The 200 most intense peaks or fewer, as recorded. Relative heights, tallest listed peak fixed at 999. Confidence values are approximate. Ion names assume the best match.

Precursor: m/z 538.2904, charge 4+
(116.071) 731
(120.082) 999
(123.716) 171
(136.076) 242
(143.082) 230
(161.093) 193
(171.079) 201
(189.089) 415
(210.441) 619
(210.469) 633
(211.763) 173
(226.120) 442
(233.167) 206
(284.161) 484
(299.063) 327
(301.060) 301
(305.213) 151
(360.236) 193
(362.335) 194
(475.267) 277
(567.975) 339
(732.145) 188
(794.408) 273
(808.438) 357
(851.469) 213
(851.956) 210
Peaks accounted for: y3 +GRK (360.236) | y4 +D (475.267) | y7 +AVY (808.438) | y15²⁺ (851.469) | y15³⁺ (567.975) | b2 +ST (189.089) | y14-NH3²⁺ (794.408) | b2-H2O (171.079) | b3-H2O (284.161) | a2 (161.093) | internal-PQ (226.120) | F immonium (120.082) | Y immonium (136.076)
Suggested sequence: STIFPQFIGHTIAVYDGRK
ID confidence: strong, 90%
Other contenders: n/a
Elemental formula: C100H152N26O27

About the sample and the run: Species: Bacillus subtilis subsp. subtilis str. 168. The sample: strain: 168. The peptides come from proteins digested with trypsin. Data were collected on Q Exactive.